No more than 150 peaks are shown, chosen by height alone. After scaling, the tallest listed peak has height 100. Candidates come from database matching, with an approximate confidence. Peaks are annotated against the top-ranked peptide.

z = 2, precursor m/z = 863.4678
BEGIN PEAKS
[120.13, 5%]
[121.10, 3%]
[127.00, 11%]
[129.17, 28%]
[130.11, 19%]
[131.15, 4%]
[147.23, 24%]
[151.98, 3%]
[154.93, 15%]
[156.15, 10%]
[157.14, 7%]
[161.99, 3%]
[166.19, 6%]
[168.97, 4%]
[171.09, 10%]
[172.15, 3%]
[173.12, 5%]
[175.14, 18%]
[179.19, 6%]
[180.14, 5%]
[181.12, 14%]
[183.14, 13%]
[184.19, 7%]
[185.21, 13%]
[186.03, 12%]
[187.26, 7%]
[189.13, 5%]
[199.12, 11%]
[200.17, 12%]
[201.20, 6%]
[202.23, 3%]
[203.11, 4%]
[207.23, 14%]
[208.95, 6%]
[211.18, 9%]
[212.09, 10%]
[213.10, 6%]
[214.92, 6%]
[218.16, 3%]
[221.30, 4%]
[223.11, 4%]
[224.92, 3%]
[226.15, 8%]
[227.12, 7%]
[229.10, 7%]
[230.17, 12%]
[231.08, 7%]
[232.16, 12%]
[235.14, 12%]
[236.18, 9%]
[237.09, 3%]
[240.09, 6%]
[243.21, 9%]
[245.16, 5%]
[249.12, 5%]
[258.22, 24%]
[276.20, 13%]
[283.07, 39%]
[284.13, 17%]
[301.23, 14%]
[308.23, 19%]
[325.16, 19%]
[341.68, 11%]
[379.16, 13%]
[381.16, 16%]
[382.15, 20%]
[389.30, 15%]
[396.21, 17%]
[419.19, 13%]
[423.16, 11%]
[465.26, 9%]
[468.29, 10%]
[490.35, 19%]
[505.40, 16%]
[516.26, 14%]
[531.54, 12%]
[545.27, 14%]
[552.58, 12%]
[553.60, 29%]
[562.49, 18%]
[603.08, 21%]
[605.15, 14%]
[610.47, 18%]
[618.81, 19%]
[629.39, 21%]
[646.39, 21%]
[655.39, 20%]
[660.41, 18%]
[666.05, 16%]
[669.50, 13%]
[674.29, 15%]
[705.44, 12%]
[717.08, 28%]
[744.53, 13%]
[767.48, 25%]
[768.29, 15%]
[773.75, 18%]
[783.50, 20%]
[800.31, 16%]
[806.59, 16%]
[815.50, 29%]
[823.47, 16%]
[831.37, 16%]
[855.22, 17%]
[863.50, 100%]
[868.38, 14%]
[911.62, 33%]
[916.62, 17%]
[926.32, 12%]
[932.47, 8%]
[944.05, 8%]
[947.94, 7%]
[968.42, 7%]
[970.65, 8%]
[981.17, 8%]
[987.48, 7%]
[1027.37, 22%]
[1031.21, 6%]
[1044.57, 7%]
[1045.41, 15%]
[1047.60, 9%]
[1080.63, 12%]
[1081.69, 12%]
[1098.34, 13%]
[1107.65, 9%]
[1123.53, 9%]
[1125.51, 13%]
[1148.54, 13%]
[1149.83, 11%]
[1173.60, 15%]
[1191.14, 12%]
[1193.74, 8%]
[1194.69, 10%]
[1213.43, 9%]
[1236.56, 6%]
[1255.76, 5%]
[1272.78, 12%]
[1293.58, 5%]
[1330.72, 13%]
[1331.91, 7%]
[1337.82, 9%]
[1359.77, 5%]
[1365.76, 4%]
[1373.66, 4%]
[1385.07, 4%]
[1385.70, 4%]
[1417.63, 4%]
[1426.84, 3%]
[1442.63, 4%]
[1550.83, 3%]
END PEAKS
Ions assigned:
* 147.23 = y1+
* 276.20 = y2+
* 389.30 = y3+
* 490.35 = y4+
* 815.50 = y7+
* 1080.63 = y9+
* 1193.74 = y10+
* 1330.72 = y11+
* 666.05 = y11++
* 806.59 = y14++
* 212.09 = b2+
* 325.16 = b3+
* 396.21 = b4+
* 646.39 = b6+
* 783.50 = b7+
* 911.62 = b8+
* 1123.53 = b10+
* 1236.56 = b11+
* 1337.82 = b12+
* 129.17 = y1-H2O+
* 308.23 = b3-NH3+
* 629.39 = b6-NH3+
* 1331.91 = y11+ M+1
Rank 1: NPLAHLHQPDITLEK (0.99)
PTMs: none
Theoretical neutral mass: 1724.9210 Da
Error: +0.0 ppm
Intensity explained: 21%
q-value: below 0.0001
Protein: Acetyl-CoA acetyltransferase (MSMEG_5923, A0R4R1)
Protein positions: 175-189
Precursor neutral mass: 1724.921 Da
Order taken from the database: P9-D10

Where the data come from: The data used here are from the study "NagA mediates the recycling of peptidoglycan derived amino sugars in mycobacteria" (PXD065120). Sample organism: Mycolicibacterium smegmatis. Sample details: material: whole cells; medium: Middlebrook 7H9; time: mid-exponential phase (OD600 0.8); genotype: wild type. Protein cleavage by trypsin. Data were collected on Orbitrap Fusion. Expect fragment mass errors of up to 0.5 m/z.